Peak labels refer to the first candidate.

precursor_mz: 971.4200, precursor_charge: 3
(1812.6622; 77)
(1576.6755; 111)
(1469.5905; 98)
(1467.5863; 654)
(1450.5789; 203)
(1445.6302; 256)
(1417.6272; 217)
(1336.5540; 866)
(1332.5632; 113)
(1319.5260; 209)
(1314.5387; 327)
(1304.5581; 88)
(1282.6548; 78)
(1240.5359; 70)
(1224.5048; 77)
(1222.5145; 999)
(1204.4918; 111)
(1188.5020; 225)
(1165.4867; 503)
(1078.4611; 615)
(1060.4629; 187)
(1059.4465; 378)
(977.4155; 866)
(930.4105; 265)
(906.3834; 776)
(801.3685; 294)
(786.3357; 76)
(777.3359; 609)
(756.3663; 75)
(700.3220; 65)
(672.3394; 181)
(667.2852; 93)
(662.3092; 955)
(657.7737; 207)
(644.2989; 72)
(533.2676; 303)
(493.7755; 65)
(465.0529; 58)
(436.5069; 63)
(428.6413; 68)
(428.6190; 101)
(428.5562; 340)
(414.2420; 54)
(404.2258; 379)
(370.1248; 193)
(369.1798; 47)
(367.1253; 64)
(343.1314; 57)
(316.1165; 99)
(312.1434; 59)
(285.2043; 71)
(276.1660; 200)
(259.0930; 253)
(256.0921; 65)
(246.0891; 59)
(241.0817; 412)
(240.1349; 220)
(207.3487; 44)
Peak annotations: {"276.17": "y2", "404.23": "y3", "533.27": "y4", "662.31": "y5", "777.34": "y6", "906.38": "y7", "977.42": "y8", "1078.46": "y9", "1165.49": "y10", "1222.51": "y11", "1336.55": "y12", "1467.59": "y13", "1314.54": "y23++", "285.20": "b2", "414.24": "b3", "672.34": "b5", "801.37": "b6", "930.41": "b7", "1059.45": "b8", "1188.50": "b9", "1332.56": "b11", "1445.63": "b12", "1576.68": "b13", "644.30": "y5-H2O", "1060.46": "y9-H2O", "1204.49": "y11-H2O", "1319.53": "y12-NH3", "1450.58": "y13-NH3", "657.77": "b11-H2O++", "1304.56": "a11", "241.08": "int. EE-H2O", "246.09": "int. MN", "259.09": "int. EE"}
Possible peptides:
1. KREEEEEEEGSIMNGSTAEDEEQTR, 0.99
PTMs: none; Elemental formula: C113H182N34O54S; Calculated monoisotopic mass: 2911.2261 Da; Mass error: +4.1 ppm; Matched intensity: 83%; Source protein: Nexilin (NEXN, Q0ZGT2); Position in protein: 554-578; Protein's organism: Homo sapiens; Measured neutral mass: 2911.238 Da

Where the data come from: Taxon: Homo sapiens. Conditions of this sample: material: eutopic endometrial stromal cells; method: SILAC spike-in standard, Q Exactive LC-MS/MS. Enzyme: trypsin. MS2 fragmentation method: HCD.